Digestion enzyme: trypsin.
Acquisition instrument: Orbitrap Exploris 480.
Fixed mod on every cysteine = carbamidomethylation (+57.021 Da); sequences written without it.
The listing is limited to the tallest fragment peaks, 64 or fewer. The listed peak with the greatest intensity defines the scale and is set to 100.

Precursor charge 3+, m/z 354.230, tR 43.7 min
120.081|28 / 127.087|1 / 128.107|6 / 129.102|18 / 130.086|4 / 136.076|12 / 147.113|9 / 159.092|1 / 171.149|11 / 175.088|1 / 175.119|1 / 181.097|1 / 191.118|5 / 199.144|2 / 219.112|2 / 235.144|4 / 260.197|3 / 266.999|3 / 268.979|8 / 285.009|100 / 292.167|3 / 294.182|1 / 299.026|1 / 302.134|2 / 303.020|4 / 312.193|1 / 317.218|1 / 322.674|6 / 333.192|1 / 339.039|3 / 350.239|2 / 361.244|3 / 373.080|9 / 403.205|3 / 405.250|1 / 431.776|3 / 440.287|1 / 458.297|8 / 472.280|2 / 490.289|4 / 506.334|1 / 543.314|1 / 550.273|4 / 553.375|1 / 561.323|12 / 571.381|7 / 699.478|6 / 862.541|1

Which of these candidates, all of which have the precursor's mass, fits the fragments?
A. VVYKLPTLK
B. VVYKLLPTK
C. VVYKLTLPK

Best fit: A

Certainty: almost certain, 99%
Fragment matches:
y1-H2O 129.102
y1-NH3 130.086
Imm-Y 136.076
y1 147.113
a2 171.149
b2 199.144
y2 260.197
LPT-H2O internal 294.182
LPT internal 312.193
y6^2+ 350.239
y3 361.244
YKL internal 405.250
y7^2+ 431.776
y4-H2O 440.287
y4 458.297
y5-H2O 553.375
y5 571.381
y6 699.478
y7 862.541